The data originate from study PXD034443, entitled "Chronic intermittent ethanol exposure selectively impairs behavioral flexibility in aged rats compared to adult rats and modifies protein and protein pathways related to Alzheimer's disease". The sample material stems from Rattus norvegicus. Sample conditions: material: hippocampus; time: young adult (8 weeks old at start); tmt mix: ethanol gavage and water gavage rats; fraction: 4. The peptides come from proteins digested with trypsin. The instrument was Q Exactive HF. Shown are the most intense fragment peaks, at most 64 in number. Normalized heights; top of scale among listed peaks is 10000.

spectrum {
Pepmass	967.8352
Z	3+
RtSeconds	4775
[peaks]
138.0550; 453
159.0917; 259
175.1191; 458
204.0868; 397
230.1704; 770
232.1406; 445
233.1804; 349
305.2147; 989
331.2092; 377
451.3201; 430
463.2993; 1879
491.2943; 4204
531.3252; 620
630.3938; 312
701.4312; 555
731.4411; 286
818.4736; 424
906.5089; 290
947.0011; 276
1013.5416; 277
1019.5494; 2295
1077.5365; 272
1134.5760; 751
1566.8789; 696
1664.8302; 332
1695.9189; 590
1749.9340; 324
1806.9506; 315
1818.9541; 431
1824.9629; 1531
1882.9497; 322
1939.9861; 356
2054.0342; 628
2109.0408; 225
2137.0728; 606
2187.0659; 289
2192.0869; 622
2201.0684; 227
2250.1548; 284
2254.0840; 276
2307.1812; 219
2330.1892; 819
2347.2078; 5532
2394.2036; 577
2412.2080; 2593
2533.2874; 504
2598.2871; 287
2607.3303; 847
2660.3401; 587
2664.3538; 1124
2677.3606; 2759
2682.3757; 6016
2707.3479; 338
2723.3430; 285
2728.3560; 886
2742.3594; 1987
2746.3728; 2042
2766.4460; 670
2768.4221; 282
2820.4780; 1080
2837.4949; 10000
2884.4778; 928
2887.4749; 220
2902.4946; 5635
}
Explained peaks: y(1) +R 175.12, y(2) +G 232.14, y(3) +V 331.21, y(5) +SI 531.33, y(6) +V 630.39, y(7) +T 731.44, y(8) +S 818.47, y(10) +NS 1019.55, y(11) +D 1134.58, y(12) +K[TMTpro] 1566.88, y(13) +E 1695.92, y(14) +E 1824.96, y(15) +D 1939.99, y(16) +N 2054.03, y(17) +M[Oxidation] 2201.07, b(1) +[TMTpro]-W 491.29, b(3) +PL 701.43, b(6) +M[Oxidation]ND 1077.54, b(10) 1882.95, y(14)-H2O 1806.95, y(17)-CH4SO 2137.07, y(18)-CH4SO 2250.15, y(19)-CH4SO 2347.21, b(6)-CH4SO 1013.54, b(10)-CH4SO 1818.95, b(14)-H2O 2254.08, b(15)-CH4SO 2307.18, b(16)-CH4SO 2394.20, a(1) 463.30, W immonium 159.09, cleaved tag 305.21
ID: [TMTpro]-WPLM[Oxidation]NDEEK[TMTpro]DNSSTVSIVGR, 99%
Modified residues: a TMTpro tag on the N-terminus, oxidation on M4 and a TMTpro tag on K9; Calculated mass: 2900.4835 Da; Intensity explained: 38%; Species: Rattus norvegicus